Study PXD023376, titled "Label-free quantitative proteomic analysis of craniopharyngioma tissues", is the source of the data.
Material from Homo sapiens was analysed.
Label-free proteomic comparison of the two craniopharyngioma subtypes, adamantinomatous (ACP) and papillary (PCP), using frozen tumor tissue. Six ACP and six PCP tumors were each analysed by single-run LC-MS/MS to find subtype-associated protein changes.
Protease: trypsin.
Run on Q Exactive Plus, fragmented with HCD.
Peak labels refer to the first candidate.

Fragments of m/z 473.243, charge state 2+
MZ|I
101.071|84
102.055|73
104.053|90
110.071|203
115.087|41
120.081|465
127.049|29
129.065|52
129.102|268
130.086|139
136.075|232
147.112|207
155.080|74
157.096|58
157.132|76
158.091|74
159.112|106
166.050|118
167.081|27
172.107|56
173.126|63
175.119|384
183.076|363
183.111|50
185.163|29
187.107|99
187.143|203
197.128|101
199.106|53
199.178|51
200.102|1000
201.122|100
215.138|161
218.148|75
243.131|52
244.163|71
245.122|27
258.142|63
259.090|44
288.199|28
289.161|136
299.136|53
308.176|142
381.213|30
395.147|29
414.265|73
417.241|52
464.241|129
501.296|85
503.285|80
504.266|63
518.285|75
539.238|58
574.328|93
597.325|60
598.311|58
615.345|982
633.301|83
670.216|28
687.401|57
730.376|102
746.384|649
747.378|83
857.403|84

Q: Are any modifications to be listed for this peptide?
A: No, none to report.

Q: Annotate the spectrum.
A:
175.119 → y1
417.241 → y3
615.345 → y5
308.176 → y5++
746.384 → y6
200.102 → b2
158.091 → y1-NH3
183.076 → b2-NH3
172.107 → a2
464.241 → precursor-H2O++
187.143 → int. TI-CO
197.128 → int. TI-H2O
199.106 → int. PT
215.138 → int. TI
101.071 → imm. Q
102.055 → imm. E
104.053 → imm. M

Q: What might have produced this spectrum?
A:
- AQMPTIER	99%

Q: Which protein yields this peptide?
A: Caspase-4 (CASP4, P49662), residues 357 to 364; number of other genes with the same peptide: 1.